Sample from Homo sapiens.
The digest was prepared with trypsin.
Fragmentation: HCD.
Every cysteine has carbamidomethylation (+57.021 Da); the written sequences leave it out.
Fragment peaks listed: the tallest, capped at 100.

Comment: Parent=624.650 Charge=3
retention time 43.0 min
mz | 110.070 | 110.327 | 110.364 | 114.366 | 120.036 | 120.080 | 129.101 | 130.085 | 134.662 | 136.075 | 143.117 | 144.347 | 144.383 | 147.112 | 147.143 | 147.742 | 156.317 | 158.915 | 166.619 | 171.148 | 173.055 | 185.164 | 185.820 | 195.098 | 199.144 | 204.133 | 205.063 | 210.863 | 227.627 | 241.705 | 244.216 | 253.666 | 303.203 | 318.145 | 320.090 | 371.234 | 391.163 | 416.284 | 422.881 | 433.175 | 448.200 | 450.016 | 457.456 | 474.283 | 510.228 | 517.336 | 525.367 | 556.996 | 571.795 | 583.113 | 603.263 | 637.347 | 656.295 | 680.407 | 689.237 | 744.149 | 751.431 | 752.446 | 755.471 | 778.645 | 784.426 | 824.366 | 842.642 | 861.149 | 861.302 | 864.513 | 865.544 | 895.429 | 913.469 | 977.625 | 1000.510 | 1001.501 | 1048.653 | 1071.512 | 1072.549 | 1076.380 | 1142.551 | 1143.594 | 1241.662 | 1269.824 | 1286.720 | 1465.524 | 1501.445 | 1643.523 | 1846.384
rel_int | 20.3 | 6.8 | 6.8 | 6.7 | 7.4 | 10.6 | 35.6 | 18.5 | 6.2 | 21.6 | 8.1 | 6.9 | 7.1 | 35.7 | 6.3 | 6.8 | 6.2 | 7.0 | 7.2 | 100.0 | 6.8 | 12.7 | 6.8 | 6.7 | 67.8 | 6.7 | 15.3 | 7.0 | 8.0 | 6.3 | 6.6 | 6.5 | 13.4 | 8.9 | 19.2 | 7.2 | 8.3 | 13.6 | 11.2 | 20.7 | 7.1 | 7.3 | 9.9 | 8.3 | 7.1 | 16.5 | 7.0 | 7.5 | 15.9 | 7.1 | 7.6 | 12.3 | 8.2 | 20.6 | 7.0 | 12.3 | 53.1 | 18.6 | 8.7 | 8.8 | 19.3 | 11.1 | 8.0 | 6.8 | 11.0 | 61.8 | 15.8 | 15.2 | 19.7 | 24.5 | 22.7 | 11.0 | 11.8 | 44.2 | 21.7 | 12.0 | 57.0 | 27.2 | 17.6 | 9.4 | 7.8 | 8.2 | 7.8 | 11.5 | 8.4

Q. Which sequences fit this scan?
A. VVIGM(+15.99)DVAASEFYRNGK
Posterior probability: 99%

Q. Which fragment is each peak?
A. 120.08 [Imm-F] | 129.10 [y1-18] | 130.09 [y1-17] | 136.08 [Imm-Y] | 147.11 [y1] | 171.15 [a2] | 199.14 [b2] | 204.13 [y2] | 318.15 [internal-IGM(+15.99)] | 320.09 [internal-GM(+15.99)D] | 433.18 [internal-IGM(+15.99)D] | 474.28 [y4] | 637.35 [y5] | 784.43 [y6] | 895.43 [y7-18] | 913.47 [y7] | 1071.51 [y9] | 1142.55 [y10]

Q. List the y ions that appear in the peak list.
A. y1, y2, y4, y5, y6, y7, y9 and y10.

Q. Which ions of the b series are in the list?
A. b2.

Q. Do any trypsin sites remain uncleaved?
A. The chain stayed uncut after R14, which makes 1.

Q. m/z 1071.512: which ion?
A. Peak m/z 1071.512 -> y9: the last 9 residues (ASEFYRNGK), charge 1+.